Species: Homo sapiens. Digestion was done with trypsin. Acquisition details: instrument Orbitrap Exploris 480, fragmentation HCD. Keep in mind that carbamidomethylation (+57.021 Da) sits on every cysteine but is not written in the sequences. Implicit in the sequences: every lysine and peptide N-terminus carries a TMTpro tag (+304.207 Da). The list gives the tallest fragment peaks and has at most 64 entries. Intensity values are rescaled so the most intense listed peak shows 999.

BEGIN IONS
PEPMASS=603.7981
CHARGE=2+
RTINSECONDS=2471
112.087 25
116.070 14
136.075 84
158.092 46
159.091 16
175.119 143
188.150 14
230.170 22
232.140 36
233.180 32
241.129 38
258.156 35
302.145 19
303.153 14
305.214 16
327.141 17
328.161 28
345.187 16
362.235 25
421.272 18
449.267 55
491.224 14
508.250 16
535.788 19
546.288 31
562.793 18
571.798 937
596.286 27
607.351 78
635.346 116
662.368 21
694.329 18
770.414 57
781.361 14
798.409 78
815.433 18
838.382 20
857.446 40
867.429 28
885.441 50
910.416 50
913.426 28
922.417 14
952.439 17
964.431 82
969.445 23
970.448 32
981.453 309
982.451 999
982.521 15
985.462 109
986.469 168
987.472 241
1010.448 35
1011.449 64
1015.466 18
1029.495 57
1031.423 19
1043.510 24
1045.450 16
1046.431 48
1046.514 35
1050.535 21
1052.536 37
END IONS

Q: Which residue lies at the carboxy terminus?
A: Residue: arginine (R).

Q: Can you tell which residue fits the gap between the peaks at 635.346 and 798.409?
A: The step is 163.063; tyrosine (Y) has residue mass 163.063 and matches it.

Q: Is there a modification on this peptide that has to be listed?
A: Yes. What should be reported: oxidation on M6.

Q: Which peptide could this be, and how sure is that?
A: GSWYSM(ox)R (0.99)

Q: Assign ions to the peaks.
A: 175.119 [y1 +R], 362.235 [b1 +G], 449.267 [b2 +S], 635.346 [b3 +W], 798.409 [b4 +Y], 885.441 [b5 +S], 158.092 [y1-NH3], 258.156 [y2-CH4SO], 345.187 [y3-CH4SO], 508.250 [y4-CH4SO], 694.329 [y5-CH4SO], 781.361 [y6-CH4SO], 867.429 [b5-H2O], 421.272 [a2], 607.351 [a3], 770.414 [a4], 857.446 [a5], 571.798 [p-CH4SO^2+], 112.087 [imm R-NH3], 136.075 [imm Y], 159.091 [imm W], 305.214 [intact tag]

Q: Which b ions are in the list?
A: b1, b2, b3, b4 and b5.

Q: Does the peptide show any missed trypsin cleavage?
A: None present.

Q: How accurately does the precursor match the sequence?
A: Error -0.6 ppm vs. calculated m/z 603.7985.

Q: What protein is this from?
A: Fibrinogen beta chain (FGB, P02675), residues 472 to 478.